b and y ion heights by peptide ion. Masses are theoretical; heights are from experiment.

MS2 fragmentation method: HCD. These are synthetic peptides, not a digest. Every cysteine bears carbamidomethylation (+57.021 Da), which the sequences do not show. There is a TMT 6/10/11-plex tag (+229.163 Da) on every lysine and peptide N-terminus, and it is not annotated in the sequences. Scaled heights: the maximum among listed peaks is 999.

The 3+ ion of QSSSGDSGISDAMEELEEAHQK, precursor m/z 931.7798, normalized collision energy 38
[321.200,340] y3++
[356.719,90] y4++
[358.229,270] b1
[376.276,999] y1
[421.240,60] y5++
[445.261,120] b2
[485.761,40] y6++
[504.334,949] y2
[532.293,190] b3
[542.303,60] y7++
[619.325,150] b4
[641.393,599] y3
[676.346,110] b5
[712.430,380] y4
[791.373,529] b6
[841.473,240] y5
[878.405,200] b7
[935.427,889] b8
[970.516,220] y6
[1048.511,250] b9
[1083.600,100] y7
[1135.543,50] b10
[1212.642,60] y8
[1250.570,210] b11
[1321.607,150] b12
[1341.685,60] y9
[1452.647,50] b13
[1472.725,30] y10

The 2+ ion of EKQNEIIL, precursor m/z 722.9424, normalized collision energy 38
[245.186,20] y2
[359.213,30] b1
[479.790,110] b4++
[544.311,999] b5++
[600.853,450] b6++
[601.356,320] y5
[657.395,140] b7++
[958.572,10] b4
[1087.615,40] b5
[1200.699,20] b6

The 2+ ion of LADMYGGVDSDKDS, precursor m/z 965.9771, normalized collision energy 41
[343.254,400] b1
[414.291,150] b2
[529.318,999] b3
[578.335,320] y3
[660.359,210] b4
[693.362,50] y4
[780.394,160] y5
[823.422,90] b5
[880.444,60] b6
[895.421,60] y6
[937.465,100] b7
[1051.510,30] y8
[1108.532,60] y9
[1151.560,60] b9
[1353.619,30] b11

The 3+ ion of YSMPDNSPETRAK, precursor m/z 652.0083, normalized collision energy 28
[352.734,450] y4++
[376.276,50] y1
[393.234,100] b1
[447.313,70] y2
[465.782,60] y6++
[480.266,50] b2
[509.298,30] y7++
[566.320,999] y8++
[611.306,140] b3
[623.833,10] y9++
[672.359,190] y10++
[737.880,40] y11++
[754.356,30] b11++
[781.396,120] y12++
[789.875,10] b12++
[823.386,250] b5
[930.557,10] y6
[937.429,30] b6
[1024.461,40] b7
[1250.556,40] b9

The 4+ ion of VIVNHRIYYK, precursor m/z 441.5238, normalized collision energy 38
[316.870,90] b6+++
[329.239,999] b1
[376.276,789] y1
[442.323,789] b2
[474.801,240] b6++
[486.297,140] y5++
[539.339,380] y2
[541.391,150] b3
[554.827,270] y6++
[611.848,190] y7++
[702.402,140] y3
[815.486,100] y4

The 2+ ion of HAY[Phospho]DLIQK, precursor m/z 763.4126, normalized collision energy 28
[367.229,959] b1
[376.276,809] y1
[438.266,260] b2
[504.334,719] y2
[617.418,240] y3
[730.502,999] y4
[796.323,939] b4
[845.529,150] y5
[909.407,200] b5
[1022.491,280] b6
[1088.559,190] y6
[1150.550,270] b7
[1159.596,450] y7

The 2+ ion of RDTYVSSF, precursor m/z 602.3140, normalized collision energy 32
[166.086,999] y1
[253.118,939] y2
[340.150,190] y3
[383.208,460] b4++
[386.271,80] b1
[432.742,799] b5++
[439.219,50] y4
[476.258,909] b6++
[501.298,370] b2
[519.775,869] b7++
[703.330,40] y6
[765.409,529] b4
[864.478,769] b5
[951.510,450] b6
[1038.542,200] b7

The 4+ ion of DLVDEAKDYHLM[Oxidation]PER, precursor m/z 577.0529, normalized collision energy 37
[175.119,140] y1
[304.162,10] y2
[345.197,70] b1
[399.700,90] y6++
[401.214,200] y3
[458.281,110] b2
[481.232,100] y7++
[502.264,10] y10+++
[548.250,90] y4
[548.959,90] b10+++
[557.350,80] b3
[586.654,20] b11+++
[615.361,70] b7++
[635.666,20] b12+++
[661.334,130] y5
[672.377,270] b4
[672.874,999] b8++
[754.406,380] b9++
[798.393,30] y6
[801.419,60] b5
[822.935,60] b10++
[872.456,20] b6
[874.927,10] y12++

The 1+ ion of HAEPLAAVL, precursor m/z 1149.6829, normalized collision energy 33
[367.229,400] b1
[438.266,370] b2
[567.309,999] b3
[583.381,50] y6
[664.362,90] b4
[777.446,230] b5
[848.483,310] b6
[919.520,340] b7
[1018.588,160] b8

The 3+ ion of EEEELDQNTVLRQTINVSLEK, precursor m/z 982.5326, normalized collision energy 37
[253.163,50] y2++
[359.213,539] b1
[376.276,999] y1
[488.255,380] b2
[505.318,300] y2
[617.298,450] b3
[618.402,220] y3
[705.434,460] y4
[746.341,759] b4
[804.503,190] y5
[814.998,50] y12++
[843.431,70] b12++
[859.425,340] b5
[907.460,60] b13++
[918.546,310] y6
[957.984,40] b14++
[974.452,969] b6
[986.573,340] y15++
[1014.526,50] b15++
[1031.630,120] y7
[1044.087,40] y16++
[1071.547,150] b16++
[1100.629,80] y17++
[1102.510,280] b7
[1121.082,80] b17++
[1132.677,120] y8
[1164.598,90] b18++
[1216.553,140] b8
[1229.671,50] y19++
[1260.736,100] y9
[1285.661,140] b20++
[1294.193,60] y20++
[1317.601,150] b9
[1416.669,70] b10

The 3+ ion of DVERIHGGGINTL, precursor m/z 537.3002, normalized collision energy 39
[132.102,170] y1
[233.150,140] y2
[345.197,110] b1
[365.208,170] b4++
[421.750,20] b5++
[444.266,30] b2
[490.280,120] b6++
[518.790,50] b7++
[519.296,30] y10++
[547.301,150] b8++
[573.308,40] b3
[574.320,10] y6
[575.812,999] b9++
[632.354,210] b10++
[633.352,20] y12++
[689.375,440] b11++
[729.409,20] b4
[1150.617,10] b9